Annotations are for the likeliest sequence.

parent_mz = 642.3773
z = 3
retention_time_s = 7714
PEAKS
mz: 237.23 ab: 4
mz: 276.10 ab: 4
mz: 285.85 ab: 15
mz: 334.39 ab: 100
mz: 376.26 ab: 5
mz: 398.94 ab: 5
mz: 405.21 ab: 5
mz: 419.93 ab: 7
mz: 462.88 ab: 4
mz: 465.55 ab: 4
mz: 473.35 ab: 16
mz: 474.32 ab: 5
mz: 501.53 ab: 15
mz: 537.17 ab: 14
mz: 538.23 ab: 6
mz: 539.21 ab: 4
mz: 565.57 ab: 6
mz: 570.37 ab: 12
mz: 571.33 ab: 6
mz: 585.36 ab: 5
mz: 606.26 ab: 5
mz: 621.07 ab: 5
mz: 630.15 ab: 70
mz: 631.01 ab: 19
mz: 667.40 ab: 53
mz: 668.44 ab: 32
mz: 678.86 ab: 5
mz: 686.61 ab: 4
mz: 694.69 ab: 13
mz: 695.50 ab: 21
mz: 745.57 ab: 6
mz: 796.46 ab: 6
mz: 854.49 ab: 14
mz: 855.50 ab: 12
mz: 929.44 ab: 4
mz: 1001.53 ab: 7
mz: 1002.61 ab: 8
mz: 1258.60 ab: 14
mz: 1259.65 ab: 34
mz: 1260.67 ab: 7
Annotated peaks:
376.26,y1
473.35,y2
237.23,y2^2
570.37,y3
285.85,y3^2
667.40,y4
334.39,y4^2
796.46,y5
398.94,y5^2
462.88,y6^2
585.36,b3
854.49,b6
1001.53,b7
501.53,b7^2
565.57,b8^2
1258.60,b9
630.15,b9^2
678.86,b10^2
474.32,y2 M+1
571.33,y3 M+1
Top candidate: [+229.1629]-ILEPTAFQEPPPK[+229.1629]
Assignment confidence: near certain, 98%
Other contenders: none close
PTMs: a TMT 6/10/11-plex tag on the N-terminus and a TMT 6/10/11-plex tag on K13
Molecular formula: C85[13C]8H147N17[15N]2O24
Bonds covered: 8 of 12
Protein: Protein-tyrosine kinase 2-beta (PTK2B, Q14289)
Neutral mass: 1924.110 Da
Residues the ladder does not order: I1-E3, P4-A6

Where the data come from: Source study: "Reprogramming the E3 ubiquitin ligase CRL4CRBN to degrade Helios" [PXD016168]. Sample species: Homo sapiens. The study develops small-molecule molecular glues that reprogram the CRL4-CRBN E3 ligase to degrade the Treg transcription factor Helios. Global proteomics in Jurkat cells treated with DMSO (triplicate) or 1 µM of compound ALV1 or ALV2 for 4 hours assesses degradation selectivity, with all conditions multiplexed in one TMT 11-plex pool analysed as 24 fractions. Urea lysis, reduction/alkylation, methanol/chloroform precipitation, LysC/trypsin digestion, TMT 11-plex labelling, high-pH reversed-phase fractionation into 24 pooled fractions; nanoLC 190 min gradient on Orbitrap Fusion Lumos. Sample details: run type: fraction series; strain: Jurkat; material: cells; health: T-cell acute lymphoblastic leukemia cell line; time: 4 hours; tmt channels: vehicle (DMSO) x3, ALV1 1 µM, ALV2 1 µM; fraction: 3. Protein cleavage by trypsin. For these measurements the instrument was Orbitrap Fusion Lumos and fragmentation was done by CID. Fragment m/z values are accurate only to about 0.5.